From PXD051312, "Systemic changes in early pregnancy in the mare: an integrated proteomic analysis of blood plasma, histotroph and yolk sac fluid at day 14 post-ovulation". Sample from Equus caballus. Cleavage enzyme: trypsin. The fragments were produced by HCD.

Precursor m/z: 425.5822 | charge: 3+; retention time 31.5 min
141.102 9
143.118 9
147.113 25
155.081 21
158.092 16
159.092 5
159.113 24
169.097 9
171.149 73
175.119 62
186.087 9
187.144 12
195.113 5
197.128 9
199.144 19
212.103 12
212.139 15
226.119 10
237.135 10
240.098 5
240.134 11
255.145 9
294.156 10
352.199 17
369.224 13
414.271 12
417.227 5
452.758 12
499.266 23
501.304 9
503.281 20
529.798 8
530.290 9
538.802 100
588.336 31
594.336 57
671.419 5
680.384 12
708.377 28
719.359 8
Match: VVATGPRPGAPPR
Chance of being right: 99%
Modifications: none | Formula: C56H95N19O15 | Monoisotopic mass: 1273.7255 Da | Precursor mass error: -0.6 ppm | Intensity explained: 66% | Bond coverage: 7 of 12 | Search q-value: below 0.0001 | Protein's organism: Equus caballus | Measured neutral mass: 1273.725 Da
Fragment matches:
| m/z | ion |
|---|---|
| 175.119 | y1 |
| 369.224 | y3 |
| 594.336 | y6 |
| 452.758 | y9^2 |
| 503.281 | y10^2 |
| 538.802 | y11^2 |
| 588.336 | y12^2 |
| 199.144 | b2 |
| 158.092 | y1-NH3 |
| 255.145 | y2-NH3 |
| 352.199 | y3-NH3 |
| 529.798 | y11-H2O^2 |
| 530.290 | y11-NH3^2 |
| 171.149 | a2 |
| 141.102 | AP-CO internal |
| 155.081 | GP internal |
| 169.097 | AP internal |
| 195.113 | PP internal |
| 226.119 | PGA internal |